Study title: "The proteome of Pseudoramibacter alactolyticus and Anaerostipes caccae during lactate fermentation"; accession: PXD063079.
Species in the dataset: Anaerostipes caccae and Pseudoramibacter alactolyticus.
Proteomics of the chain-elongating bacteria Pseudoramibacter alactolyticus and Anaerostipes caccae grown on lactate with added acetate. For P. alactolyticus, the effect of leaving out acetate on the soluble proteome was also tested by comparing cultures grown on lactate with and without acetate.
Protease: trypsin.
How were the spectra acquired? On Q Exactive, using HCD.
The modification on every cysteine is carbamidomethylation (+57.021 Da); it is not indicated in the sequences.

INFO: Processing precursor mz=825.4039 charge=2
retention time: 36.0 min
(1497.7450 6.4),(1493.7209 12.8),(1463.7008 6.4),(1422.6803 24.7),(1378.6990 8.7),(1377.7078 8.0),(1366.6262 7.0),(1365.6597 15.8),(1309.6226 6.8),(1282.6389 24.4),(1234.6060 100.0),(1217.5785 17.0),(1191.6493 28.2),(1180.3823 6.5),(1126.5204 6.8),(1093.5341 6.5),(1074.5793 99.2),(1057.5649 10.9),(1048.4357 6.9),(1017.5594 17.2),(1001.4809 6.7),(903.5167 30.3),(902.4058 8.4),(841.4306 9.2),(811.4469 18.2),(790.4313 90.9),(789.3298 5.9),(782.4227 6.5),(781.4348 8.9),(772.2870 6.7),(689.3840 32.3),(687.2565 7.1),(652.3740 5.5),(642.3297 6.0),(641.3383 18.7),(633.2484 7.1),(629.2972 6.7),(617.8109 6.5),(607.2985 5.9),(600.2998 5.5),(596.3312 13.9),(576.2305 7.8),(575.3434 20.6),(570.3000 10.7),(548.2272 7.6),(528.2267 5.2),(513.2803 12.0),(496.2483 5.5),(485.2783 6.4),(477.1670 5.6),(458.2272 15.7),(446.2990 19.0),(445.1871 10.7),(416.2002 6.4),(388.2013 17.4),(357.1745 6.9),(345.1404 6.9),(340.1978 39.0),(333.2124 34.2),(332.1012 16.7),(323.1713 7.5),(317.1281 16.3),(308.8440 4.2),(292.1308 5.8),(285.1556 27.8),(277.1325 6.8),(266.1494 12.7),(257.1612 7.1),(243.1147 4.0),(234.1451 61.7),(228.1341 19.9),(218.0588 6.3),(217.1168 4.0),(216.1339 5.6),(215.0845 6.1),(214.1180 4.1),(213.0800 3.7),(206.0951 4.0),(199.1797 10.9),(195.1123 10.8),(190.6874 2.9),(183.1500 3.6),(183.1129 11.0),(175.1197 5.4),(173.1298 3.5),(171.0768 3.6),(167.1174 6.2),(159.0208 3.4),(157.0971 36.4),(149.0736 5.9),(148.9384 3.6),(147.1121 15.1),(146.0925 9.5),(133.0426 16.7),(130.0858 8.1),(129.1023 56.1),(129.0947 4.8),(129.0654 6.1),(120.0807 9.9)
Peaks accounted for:
| m/z | ion |
|---|---|
| 147.1121 | y1 |
| 234.1451 | y2 |
| 333.2124 | y3 |
| 446.2990 | y4 |
| 575.3434 | y5 |
| 689.3840 | y6 |
| 790.4313 | y7 |
| 903.5167 | y8 |
| 1017.5594 | y9 |
| 1074.5793 | y10 |
| 1234.6060 | y11 |
| 617.8109 | y11++ |
| 1365.6597 | y12 |
| 1422.6803 | y13 |
| 1493.7209 | y14 |
| 157.0971 | b2 |
| 228.1341 | b3 |
| 285.1556 | b4 |
| 416.2002 | b5 |
| 576.2305 | b6 |
| 633.2484 | b7 |
| 130.0858 | y1-NH3 |
| 216.1339 | y2-H2O |
| 217.1168 | y2-NH3 |
| 1057.5649 | y10-NH3 |
| 1217.5785 | y11-NH3 |
| 129.1023 | a2 |
| 257.1612 | a4 |
| 388.2013 | a5 |
| 129.0654 | int AG |
| 218.0588 | int CG |
| 332.1012 | int CGN |
| 345.1404 | int TNE |
| 357.1745 | int NEL |
| 445.1871 | int CGNI |
| 458.2272 | int ITNE |
| 133.0426 | immonium C(cam) |
Call: GVAGMCGNITNELVSK, 99%
Modifications: only the fixed ones | Elemental formula: C67H116N20O24S2 | Precursor error: +1.2 ppm | Matched intensity: 63% | Bond coverage: 14 of 15 | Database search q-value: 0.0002 | Protein: Alkaline shock protein 23 (ANACAC_01716, B0MDS3) | Position in protein: 39-54 | Taxon: Anaerostipes caccae | Residues the ladder does not order: G1-V2